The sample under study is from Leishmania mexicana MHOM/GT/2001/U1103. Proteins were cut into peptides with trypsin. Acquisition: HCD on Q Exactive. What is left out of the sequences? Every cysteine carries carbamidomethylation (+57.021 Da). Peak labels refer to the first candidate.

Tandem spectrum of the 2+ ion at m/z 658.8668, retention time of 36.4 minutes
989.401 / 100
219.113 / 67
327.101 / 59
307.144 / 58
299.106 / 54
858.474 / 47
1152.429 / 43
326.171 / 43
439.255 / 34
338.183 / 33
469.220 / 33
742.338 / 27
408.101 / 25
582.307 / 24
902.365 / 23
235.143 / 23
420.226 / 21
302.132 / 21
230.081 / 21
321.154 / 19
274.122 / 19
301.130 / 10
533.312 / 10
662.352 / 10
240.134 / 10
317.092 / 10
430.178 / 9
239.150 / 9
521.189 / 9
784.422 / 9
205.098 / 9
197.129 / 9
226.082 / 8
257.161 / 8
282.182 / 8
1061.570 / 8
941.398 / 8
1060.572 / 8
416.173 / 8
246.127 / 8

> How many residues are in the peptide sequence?
The peptide has 11 residues.

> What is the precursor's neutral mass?
1315.719 Da; that is (m/z − 1.00728) times 2.

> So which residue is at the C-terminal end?
That is lysine (K).

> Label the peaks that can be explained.
307.144 is y2, 420.226 is y3, 533.312 is y4, 662.352 is y5, 858.474 is y7, 1060.572 is y9, 257.161 is b2, 784.422 is b7, 239.150 is b2-H2O, 240.134 is b2-NH3, 1061.570 is y9 isotope

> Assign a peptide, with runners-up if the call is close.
{"KQTTPVELLCK": 0.99}

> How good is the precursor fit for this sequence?
Since the calculated m/z is 658.8658, the error works out to +1.6 ppm.

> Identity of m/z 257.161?
The identity of the m/z 257.161 peak is b2: the first 2 residues (KQ), charge 1+.